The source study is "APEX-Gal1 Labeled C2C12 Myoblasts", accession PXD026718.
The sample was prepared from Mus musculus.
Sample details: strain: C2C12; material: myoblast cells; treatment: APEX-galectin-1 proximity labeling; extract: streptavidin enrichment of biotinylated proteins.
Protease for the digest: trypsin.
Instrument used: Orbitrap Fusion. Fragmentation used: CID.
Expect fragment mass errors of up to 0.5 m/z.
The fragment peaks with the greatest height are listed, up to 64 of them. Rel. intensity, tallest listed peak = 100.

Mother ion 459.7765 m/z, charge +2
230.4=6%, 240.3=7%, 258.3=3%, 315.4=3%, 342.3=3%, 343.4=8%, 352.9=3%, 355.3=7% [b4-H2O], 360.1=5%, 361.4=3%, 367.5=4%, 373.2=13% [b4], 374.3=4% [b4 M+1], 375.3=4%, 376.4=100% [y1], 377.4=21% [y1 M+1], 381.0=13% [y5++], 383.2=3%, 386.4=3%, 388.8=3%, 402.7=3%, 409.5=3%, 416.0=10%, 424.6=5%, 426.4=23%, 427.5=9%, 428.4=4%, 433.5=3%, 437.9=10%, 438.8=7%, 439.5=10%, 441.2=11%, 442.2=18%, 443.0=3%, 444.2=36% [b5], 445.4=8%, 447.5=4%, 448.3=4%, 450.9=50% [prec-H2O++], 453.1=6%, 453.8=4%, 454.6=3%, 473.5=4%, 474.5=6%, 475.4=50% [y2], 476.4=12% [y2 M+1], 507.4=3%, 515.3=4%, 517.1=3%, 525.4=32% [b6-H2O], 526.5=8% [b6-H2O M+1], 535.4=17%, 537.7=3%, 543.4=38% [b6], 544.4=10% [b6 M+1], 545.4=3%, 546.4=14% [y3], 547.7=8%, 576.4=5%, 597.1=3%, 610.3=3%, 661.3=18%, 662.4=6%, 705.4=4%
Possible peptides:
- ASVDAVK[TMT6plex], 0.99
Elemental formula: C37[13C]4H72N9[15N]O13
Mass error: -0.0 ppm
Backbone bonds with an ion: 4 of 6
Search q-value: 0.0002
From protein: Collagen alpha-1(VI) chain (Col6a1, Q04857)
Protein positions: 114-120
Neutral mass: 917.538 Da
Order not fixed by the main ion series: A1-S2, V3-D4